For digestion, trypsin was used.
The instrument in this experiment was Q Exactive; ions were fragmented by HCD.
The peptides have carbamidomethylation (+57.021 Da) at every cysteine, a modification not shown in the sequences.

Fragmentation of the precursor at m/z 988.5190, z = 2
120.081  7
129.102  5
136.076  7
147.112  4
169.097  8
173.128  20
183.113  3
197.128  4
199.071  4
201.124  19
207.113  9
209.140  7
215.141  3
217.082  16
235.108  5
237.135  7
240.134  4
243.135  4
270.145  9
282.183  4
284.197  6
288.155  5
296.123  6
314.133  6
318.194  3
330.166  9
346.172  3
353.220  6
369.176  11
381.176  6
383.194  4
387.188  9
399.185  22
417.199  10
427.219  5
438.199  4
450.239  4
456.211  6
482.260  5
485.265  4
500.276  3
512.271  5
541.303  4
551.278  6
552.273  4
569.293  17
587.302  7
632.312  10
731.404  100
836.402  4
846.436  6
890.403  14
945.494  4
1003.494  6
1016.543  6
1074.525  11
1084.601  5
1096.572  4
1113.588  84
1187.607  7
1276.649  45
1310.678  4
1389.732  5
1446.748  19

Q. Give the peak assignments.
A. 450.24: y4, 731.40: y7, 846.44: y8, 945.49: y9, 1016.54: y10, 1113.59: y11, 1276.65: y12, 1389.73: y13, 1446.75: y14, 201.12: b2, 288.16: b3, 417.20: b4, 587.30: b6, 346.17: y3-NH3, 1096.57: y11-NH3, 183.11: b2-H2O, 270.15: b3-H2O, 399.19: b4-H2O, 512.27: b5-H2O, 569.29: b6-H2O, 173.13: a2, 169.10: internal-PA, 199.07: internal-SE-H2O, 215.14: internal-EI-CO, 217.08: internal-SE, 243.14: internal-EI, 282.18: internal-PLA, 284.20: internal-IGI, 330.17: internal-ISE, 383.19: internal-PAVD, 387.19: internal-SEIG, 136.08: imm. Y

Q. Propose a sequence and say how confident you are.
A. SISEIGIYPAVDPLASTSR, probability 0.99

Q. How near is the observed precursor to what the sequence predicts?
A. The deviation from the calculated m/z of 988.5204 is -1.4 ppm.

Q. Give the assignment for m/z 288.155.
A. The peak at m/z 288.155 is the ion b3, which here means the first 3 residues (SIS), charge 1+.

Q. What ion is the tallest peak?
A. The ion at m/z 731.404 is y7, corresponding to the last 7 residues (PLASTSR), charge 1+.

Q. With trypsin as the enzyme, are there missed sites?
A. Count: 0.